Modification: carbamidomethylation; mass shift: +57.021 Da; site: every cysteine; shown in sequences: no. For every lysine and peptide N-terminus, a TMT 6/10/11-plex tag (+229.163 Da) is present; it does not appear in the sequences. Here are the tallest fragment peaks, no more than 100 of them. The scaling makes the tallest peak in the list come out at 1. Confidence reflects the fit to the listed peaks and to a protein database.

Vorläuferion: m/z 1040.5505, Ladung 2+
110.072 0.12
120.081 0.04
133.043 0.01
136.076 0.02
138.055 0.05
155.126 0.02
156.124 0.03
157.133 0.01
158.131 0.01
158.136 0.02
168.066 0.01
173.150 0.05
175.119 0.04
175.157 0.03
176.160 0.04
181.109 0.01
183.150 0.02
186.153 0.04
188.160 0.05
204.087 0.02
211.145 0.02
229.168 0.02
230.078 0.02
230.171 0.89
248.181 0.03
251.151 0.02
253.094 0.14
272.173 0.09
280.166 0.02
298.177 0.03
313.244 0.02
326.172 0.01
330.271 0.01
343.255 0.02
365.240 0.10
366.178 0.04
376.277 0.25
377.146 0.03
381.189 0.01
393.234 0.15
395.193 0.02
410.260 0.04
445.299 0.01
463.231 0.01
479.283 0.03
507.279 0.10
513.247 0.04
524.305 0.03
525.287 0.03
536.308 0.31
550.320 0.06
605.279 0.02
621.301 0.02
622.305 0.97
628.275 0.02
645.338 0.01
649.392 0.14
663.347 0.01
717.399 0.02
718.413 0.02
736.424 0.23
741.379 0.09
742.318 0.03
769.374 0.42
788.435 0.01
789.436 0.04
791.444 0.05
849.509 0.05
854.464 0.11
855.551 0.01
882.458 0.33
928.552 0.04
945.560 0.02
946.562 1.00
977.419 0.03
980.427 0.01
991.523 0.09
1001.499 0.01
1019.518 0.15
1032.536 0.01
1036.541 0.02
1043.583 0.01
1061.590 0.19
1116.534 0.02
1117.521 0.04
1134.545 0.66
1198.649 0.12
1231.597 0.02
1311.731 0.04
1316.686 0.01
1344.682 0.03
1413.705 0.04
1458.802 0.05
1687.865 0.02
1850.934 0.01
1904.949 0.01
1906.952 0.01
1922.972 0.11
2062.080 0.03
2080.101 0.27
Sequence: YNDFLHDPLSLCK (prob. 0.99)
PTMs: only the fixed ones; Chemical formula: C89[13C]8H148N20[15N]2O26S; Mass error: -0.0 ppm; Bonds covered: 12 of 12; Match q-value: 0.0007; Protein match: Putative phospholipase B-like 2 (PLBD2, Q8NHP8); Species: Homo sapiens; Measured neutral mass: 2079.086 Da; Order taken from the database: none
Annotated peaks: H immonium at 110.072 | F immonium at 120.081 | C(cam) immonium at 133.043 | Y immonium at 136.076 | int(PL-CO) at 183.150 | int(PL) at 211.145 | int(ND) at 230.078 | cleaved tag at 230.171 | int(LH) at 251.151 | int(HD) at 253.094 | int(PLS-H2O) at 280.166 | int(PLS) at 298.177 | int(DPL) at 326.172 | a(1) at 365.240 | int(LHD) at 366.178 | y(1) at 376.277 | int(NDF) at 377.146 | b(1) at 393.234 | int(LHDP) at 463.231 | a(2) at 479.283 | b(2) at 507.279 | int(DFLH) at 513.247 | y(2) at 536.308 | b(3)-NH3 at 605.279 | b(3) at 622.305 | y(3) at 649.392 | y(4)-H2O at 718.413 | y(4) at 736.424 | a(4) at 741.379 | b(4) at 769.374 | y(5) at 849.509 | a(5) at 854.464 | b(5) at 882.458 | y(6)-H2O at 928.552 | y(6) at 946.562 | a(6) at 991.523 | b(6)-H2O at 1001.499 | b(6) at 1019.518 | y(7)-H2O at 1043.583 | y(7) at 1061.590 | b(7)-H2O at 1116.534 | b(7)-NH3 at 1117.521 | b(7) at 1134.545 | y(8) at 1198.649 | b(8) at 1231.597 | y(9) at 1311.731 | a(9) at 1316.686 | b(9) at 1344.682 | b(10)-H2O at 1413.705 | y(10) at 1458.802 | y(12) at 1687.865 | p at 2080.101

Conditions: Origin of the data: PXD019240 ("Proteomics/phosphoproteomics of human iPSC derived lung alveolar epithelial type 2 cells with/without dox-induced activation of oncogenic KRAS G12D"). Biological source: Homo sapiens. Conditions of this sample: strain: iPSC line with NKX2-1 GFP and SFTPC tdTomato reporters; material: iPSC-derived alveolar epithelial type 2 cells; genotype: doxycycline-inducible KRAS G12D in AAVS1; extract: whole proteome; tmt mix: doxycycline vs vehicle. The peptides result from digestion with trypsin. The data come from Q Exactive HF-X. Fragments with a clear isotope pattern were recalculated as singly charged ions.